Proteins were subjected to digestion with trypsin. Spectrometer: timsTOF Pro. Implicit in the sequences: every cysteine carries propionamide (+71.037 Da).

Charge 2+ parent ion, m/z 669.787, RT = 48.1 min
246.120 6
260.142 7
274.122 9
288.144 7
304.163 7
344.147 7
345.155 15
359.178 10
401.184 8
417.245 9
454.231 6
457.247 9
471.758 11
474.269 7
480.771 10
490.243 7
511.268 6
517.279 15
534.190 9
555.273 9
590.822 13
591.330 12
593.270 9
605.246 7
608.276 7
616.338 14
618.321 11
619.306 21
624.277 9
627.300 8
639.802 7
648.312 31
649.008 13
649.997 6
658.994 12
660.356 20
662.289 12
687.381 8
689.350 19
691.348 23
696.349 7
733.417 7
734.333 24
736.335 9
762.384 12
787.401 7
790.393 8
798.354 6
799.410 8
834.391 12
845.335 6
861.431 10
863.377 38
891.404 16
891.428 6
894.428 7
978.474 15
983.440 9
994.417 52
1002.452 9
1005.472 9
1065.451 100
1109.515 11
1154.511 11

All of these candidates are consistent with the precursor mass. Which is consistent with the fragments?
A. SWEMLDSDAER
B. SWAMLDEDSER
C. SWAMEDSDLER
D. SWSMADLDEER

C; SWAMEDSDLER.

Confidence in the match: secure
Fragment assignments:
- y2, 304.163
- y3, 417.245
- y5, 619.306
- y6, 734.333
- y7, 863.377
- y8, 994.417
- y9, 1065.451
- b2, 274.122
- b3, 345.155
- b5, 605.246
- a2, 246.120